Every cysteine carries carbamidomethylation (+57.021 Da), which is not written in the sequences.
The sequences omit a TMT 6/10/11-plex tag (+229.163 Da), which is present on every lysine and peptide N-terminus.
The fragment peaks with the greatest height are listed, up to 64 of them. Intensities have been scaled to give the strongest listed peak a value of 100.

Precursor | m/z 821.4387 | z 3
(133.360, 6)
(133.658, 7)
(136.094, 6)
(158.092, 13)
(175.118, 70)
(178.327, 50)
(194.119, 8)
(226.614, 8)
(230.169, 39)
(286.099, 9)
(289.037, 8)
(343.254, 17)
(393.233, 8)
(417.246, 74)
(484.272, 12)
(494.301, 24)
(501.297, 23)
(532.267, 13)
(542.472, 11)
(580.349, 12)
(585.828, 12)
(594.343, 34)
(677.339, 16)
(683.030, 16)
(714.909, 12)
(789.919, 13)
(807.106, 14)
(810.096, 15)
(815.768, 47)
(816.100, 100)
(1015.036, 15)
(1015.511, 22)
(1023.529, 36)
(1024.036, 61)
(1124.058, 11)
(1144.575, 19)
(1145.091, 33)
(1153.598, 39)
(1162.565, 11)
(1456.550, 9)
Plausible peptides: {"RDKEAELQCTQLDLER": 0.99}
Monoisotopic mass: 2461.3001 Da | Precursor mass error: -2.4 ppm | Intensity explained: 62% | Bond coverage: 8 of 15 | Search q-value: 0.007 | Protein's organism: Homo sapiens | Precursor neutral mass: 2461.294 Da
Interpreted peaks: y1-NH3 (158.092); y1 (175.118); cleaved tag (230.169); y3 (417.246); b2-NH3 (484.272); b4++ (494.301); b2 (501.297); y4 (532.267); b6-NH3++ (585.828); b6++ (594.343); b8++ (714.909); precursor-NH3+++ (815.768); precursor-NH3+++ isotope (816.100); b13-NH3++ (1015.036); b13++ (1023.529); b13++ isotope (1024.036); y9 (1162.565)

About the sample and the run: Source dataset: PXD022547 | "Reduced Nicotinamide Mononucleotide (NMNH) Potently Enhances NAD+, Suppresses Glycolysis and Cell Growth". The sample was taken from Homo sapiens. Cleavage enzyme: trypsin. Acquired on Orbitrap Fusion Lumos with HCD.